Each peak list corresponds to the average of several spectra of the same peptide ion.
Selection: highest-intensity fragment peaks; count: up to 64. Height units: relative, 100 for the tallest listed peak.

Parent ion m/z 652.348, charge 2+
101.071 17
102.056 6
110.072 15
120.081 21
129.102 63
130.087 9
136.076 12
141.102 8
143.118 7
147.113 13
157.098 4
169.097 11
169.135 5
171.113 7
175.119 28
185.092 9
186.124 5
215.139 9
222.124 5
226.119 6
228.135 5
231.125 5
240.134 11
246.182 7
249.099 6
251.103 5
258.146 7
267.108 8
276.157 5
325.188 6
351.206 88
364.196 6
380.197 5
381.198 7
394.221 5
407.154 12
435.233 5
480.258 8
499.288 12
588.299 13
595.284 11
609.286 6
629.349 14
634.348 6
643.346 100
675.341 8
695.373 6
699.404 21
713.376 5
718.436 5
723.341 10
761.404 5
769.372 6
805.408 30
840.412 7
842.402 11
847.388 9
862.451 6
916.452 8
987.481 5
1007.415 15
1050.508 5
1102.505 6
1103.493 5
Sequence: LEKQPVFDAEK - 90%
Mods: none
Elemental formula: C59H94N14O19
Monoisotopic mass: 1302.6820 Da
Matched intensity: 38%
Cleavages seen: 4 of 10
From protein: Ribosomal RNA small subunit methyltransferase C (rsmC, P39406)
Ion assignments: y1 (147.113), y2 (276.157), y5 (609.286), y7 (805.408), b4 (499.288), y1-H2O (129.102), y1-NH3 (130.087), y2-H2O (258.146), a2 (215.139), precursor-H2O^2+ (643.346), internal QPV (325.188), immonium Q (101.071), immonium E (102.056), immonium F (120.081)

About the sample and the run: The sample is from Escherichia coli. Fragmentation type: HCD.